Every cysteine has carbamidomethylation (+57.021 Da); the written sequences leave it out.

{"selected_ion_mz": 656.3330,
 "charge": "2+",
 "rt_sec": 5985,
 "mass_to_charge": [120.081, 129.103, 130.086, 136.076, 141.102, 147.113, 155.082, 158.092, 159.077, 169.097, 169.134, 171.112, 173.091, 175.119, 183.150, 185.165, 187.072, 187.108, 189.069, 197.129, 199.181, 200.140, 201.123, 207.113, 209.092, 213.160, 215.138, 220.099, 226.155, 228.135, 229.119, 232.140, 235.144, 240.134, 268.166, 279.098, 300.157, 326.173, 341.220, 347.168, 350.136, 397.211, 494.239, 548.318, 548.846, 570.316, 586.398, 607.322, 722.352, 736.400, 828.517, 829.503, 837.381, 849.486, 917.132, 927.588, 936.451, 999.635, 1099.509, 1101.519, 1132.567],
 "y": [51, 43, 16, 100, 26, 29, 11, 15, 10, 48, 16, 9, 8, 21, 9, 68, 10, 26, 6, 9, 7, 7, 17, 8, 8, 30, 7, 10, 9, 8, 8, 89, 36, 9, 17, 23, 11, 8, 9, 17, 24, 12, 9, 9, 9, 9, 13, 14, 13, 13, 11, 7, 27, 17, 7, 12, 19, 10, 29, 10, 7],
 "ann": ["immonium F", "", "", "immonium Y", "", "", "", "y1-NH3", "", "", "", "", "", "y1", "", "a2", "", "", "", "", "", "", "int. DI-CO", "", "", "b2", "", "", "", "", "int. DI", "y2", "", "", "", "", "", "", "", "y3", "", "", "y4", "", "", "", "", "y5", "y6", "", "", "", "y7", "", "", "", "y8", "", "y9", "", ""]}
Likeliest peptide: LVYVDDIFN[Deamidated]GR
Confidence: 99%
Close rivals: -
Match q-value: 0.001

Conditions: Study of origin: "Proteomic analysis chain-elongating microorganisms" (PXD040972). Experimental condition: organism: Clostridium kluyveri-dominated enrichment culture; material: cell pellet; medium: mineral medium. Cleaved with trypsin. Acquisition details: instrument Q Exactive, fragmentation HCD.